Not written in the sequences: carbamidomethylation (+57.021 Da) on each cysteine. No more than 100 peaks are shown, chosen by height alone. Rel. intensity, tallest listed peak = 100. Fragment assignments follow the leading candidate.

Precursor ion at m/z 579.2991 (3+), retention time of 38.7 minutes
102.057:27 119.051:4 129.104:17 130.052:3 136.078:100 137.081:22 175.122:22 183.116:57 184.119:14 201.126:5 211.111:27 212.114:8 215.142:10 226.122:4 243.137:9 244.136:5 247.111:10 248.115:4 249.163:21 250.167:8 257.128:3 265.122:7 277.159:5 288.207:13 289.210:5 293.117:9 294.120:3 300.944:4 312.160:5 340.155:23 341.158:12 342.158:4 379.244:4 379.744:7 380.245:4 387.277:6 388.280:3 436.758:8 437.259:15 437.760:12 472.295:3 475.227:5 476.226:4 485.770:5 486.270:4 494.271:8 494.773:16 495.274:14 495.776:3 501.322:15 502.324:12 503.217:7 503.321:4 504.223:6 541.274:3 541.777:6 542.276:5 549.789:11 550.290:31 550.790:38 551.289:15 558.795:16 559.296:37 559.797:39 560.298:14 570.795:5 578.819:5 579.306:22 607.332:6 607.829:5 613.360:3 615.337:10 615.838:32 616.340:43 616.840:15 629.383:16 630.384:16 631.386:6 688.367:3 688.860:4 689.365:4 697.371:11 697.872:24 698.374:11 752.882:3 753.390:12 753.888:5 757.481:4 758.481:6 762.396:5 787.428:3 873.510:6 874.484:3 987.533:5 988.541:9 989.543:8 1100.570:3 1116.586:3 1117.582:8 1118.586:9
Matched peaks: 175.122 y1+ +R, 288.207 y2+ +I, 387.277 y3+ +V, 501.322 y4+ +N, 629.383 y5+ +Q, 757.481 y6+ +K, 379.244 y6++, 436.758 y7++ +D, 987.533 y8+ +D, 494.271 y8++, 1116.586 y9+ +E, 558.795 y9++, 615.337 y10++ +I, 549.789 y9-H2O++, 752.882 y12-NH3++, 102.057 imm(E), 136.078 imm(Y), 137.081 imm(Y) iso1, 289.210 y2+ iso1, 388.280 y3+ iso1
First choice: DVEYIEDDKQNVIR (near certain)
Modifications: none; Elemental formula: C74H118N20O28; Calculated monoisotopic mass: 1734.8424 Da; Precursor error: +19.0 ppm; Bonds covered: 10 of 13; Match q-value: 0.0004; Species: Carnobacterium maltaromaticum

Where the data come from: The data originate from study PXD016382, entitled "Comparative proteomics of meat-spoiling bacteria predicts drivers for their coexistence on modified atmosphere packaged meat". Sample details: material: bacterial cells; medium: meat simulation medium; time: exponential growth phase. The peptides come from proteins digested with trypsin. Fragmentation: HCD; instrument: Q Exactive HF-X.